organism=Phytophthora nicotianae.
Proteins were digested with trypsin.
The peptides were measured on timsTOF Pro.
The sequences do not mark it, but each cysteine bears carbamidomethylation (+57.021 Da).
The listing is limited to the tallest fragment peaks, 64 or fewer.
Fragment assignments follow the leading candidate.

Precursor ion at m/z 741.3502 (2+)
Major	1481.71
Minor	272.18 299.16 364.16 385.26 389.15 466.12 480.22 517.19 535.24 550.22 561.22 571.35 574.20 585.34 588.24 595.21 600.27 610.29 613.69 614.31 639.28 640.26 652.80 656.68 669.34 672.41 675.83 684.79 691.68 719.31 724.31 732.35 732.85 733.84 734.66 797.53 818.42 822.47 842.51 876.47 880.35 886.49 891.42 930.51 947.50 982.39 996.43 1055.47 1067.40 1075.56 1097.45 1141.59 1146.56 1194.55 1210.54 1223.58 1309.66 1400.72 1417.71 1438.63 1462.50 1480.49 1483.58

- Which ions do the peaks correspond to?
  385.26 y3 +LPR; 585.34 y5 +EA; 876.47 y7 +YQ; 947.50 y8 +A; 1075.56 y9 +Q; 1097.45 b10; 1210.54 b11 +L; 389.15 b4-H2O; 588.24 b6-H2O; 880.35 b8-NH3; 732.35 p-H2O^2+; 732.85 p-NH3^2+; 1481.71 p

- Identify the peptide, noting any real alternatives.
  - TASM(+15.99)QAYQEALPR (90%)

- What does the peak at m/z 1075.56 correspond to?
  It is y9 at m/z 1075.56: the last 9 residues (QAYQEALPR), charge 1+.

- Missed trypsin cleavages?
  Missed sites: 0.

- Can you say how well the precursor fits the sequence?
  We calculate m/z 741.3563, so the error is -8.2 ppm.